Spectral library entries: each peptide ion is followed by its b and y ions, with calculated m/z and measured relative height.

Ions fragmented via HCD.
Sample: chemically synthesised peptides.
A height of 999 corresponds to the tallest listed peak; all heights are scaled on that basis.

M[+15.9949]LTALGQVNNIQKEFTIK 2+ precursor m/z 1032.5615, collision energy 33
147.113 250 y1
260.197 240 y2
261.127 999 b2
361.245 280 y3
362.174 500 b3
433.212 539 b4
508.313 300 y4
546.296 230 b5
603.317 70 b6
637.356 310 y5
667.377 100 y11++
731.376 140 b7
759.917 210 y13++
765.451 380 y6
816.459 140 y14++
830.444 70 b8
851.978 170 y15++
893.509 380 y7
902.502 200 y16++
959.044 40 y17++
959.509 50 b17++
1006.593 180 y8
1058.530 40 b10
1120.636 220 y9
1171.614 60 b11
1234.679 589 y10
1333.747 430 y11
1461.806 160 y12
1518.828 939 y13
1556.810 60 b14
1631.911 320 y14
1702.949 160 y15
1803.996 90 y16

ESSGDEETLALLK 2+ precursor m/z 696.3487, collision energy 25
147.113 509 y1
217.082 310 b2
260.197 789 y2
304.114 40 b3
361.135 50 b4
373.281 589 y3
444.318 689 y4
458.771 10 y8++
476.162 80 b5
516.285 50 y9++
544.795 50 y10++
557.402 320 y5
588.311 500 y11++
605.205 50 b6
631.827 180 y12++
658.450 849 y6
734.247 50 b7
787.492 999 y7
835.295 10 b8
916.535 869 y8
948.379 20 b9
1019.416 60 b10
1031.562 470 y9
1088.583 629 y10
1132.500 60 b11
1175.615 749 y11
1245.584 20 b12
1262.647 50 y12

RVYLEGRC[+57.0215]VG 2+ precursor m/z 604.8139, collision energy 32
437.748 833 b7++
517.764 500 b8++
532.324 333 b4
548.261 833 y5
567.298 333 b9++
661.367 999 b5
677.304 333 y6
718.388 166 b6
790.388 333 y7
953.451 833 y8
1052.519 666 y9

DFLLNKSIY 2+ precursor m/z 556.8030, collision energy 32
182.081 939 y1
263.103 999 b2
295.165 60 y2
376.187 440 b3
425.755 10 y7++
489.271 100 b4
510.292 150 y4
603.314 50 b5
624.335 290 y5
731.409 50 b6
737.419 330 y6
818.441 360 b7
850.503 150 y7
931.525 70 b8

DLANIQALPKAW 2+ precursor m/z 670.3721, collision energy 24
205.097 100 y1
229.118 180 b2
276.134 70 y2
300.155 110 b3
404.229 60 y3
414.198 250 b4
463.777 20 y8++
501.282 999 y4
520.798 30 y9++
527.282 220 b5
556.317 50 y10++
568.327 20 b11++
614.366 170 y5
655.341 50 b6
685.403 220 y6
726.378 120 b7
813.462 300 y7
839.462 190 b8
926.546 110 y8
936.515 10 b9
1040.589 90 y9
1111.626 60 y10
1135.647 50 b11

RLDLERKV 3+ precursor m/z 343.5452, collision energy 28
118.086 50 y1
201.645 60 y3++
246.181 20 y2
270.192 170 b2
322.708 230 y5++
385.219 999 b3
392.227 130 b6++
402.282 140 y3
436.764 10 y7++
456.275 270 b7++
498.303 110 b4
531.325 330 y4
627.346 70 b5
644.409 50 y5
759.436 30 y6
872.520 20 y7

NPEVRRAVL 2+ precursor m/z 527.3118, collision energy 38
132.102 431 y1
212.103 241 b2
231.170 138 y2
341.146 155 b3
357.243 723 y6++
376.712 379 b6++
412.230 344 b7++
458.309 224 y4
461.764 999 b8++
470.290 672 y8++
713.478 69 y6

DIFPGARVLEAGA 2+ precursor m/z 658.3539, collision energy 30
147.076 160 y2
218.114 90 y3
229.118 450 b2
347.156 30 y4
376.187 70 b3
470.764 559 y10++
544.298 190 y11++
549.801 10 b10++
715.410 30 y7
786.447 20 y8
843.468 130 y9
856.468 20 b8
940.521 999 y10
969.552 50 b9
1087.589 120 y11
1098.594 80 b10
1169.631 30 b11

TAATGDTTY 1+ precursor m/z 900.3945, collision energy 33
173.092 999 b2
182.081 70 y1
244.129 729 b3
283.129 340 y2
345.177 280 b4
402.198 110 b5
517.225 350 b6
556.225 110 y5
618.273 180 b7
657.273 210 y6
719.321 60 b8
728.310 80 y7

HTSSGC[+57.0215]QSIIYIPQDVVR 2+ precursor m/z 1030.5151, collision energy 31
175.119 100 y1
239.114 290 b2
326.146 30 b3
373.256 140 y3
488.283 20 y4
630.230 50 b6
713.394 999 y6
758.289 70 b7
826.478 200 y7
845.321 70 b8
958.405 120 b9
989.541 310 y8
1071.489 160 b10
1102.625 250 y9
1215.710 90 y10
1234.552 120 b11
1302.742 100 y11
1347.636 250 b12
1430.800 30 y12
1821.916 50 y16

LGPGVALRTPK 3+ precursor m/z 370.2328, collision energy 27
147.113 23 y1
171.113 218 b2
244.166 103 y2
325.187 46 b4
343.221 57 y6++
345.213 23 y3
382.742 11 b8++
392.756 92 y7++
421.266 471 y8++
469.793 850 y9++
481.793 11 b10++
498.303 999 y10++
501.314 69 y4
614.398 184 y5
685.436 620 y6
784.504 103 y7
841.525 322 y8

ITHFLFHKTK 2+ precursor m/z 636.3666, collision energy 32
147.113 200 y1
215.139 80 b2
248.160 380 y2
352.198 330 b3
376.255 160 y3
380.213 40 b6++
499.266 180 b4
512.790 150 b8++
513.314 210 y4
529.301 999 y8++
563.314 130 b9++
579.825 490 y9++
612.350 100 b5
660.383 240 y5
759.419 110 b6
773.467 460 y6
896.478 90 b7
920.535 629 y7
1024.573 110 b8
1057.594 190 y8
1158.642 40 y9